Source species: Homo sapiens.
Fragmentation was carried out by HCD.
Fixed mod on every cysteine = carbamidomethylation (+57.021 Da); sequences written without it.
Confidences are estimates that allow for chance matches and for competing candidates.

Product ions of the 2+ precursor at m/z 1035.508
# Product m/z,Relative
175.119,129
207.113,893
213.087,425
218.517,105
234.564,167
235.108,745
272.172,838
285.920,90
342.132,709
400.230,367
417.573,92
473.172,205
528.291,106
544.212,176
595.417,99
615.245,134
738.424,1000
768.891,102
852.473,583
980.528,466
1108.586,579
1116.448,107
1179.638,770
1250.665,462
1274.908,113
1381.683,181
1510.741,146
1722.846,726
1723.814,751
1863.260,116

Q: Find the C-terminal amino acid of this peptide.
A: The residue is arginine (R).

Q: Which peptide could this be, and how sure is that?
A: AYIPDEMAAQQNPLQQPR, 99%

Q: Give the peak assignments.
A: 175.12 y(1), 207.11 a(2), 213.09 internal PD, 235.11 b(2), 272.17 y(2), 342.13 internal PDE, 400.23 y(3), 473.17 internal PDEM, 528.29 y(4), 544.21 internal PDEMA, 615.25 internal PDEMAA, 738.42 y(6), 852.47 y(7), 980.53 y(8), 1108.59 y(9), 1179.64 y(10), 1250.67 y(11), 1381.68 y(12), 1510.74 y(13), 1722.85 y(15)

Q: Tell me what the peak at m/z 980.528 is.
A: Ion: y(8). m/z: 980.528. Corresponds to the last 8 residues (QNPLQQPR), charge 1+.

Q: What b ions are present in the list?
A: b2.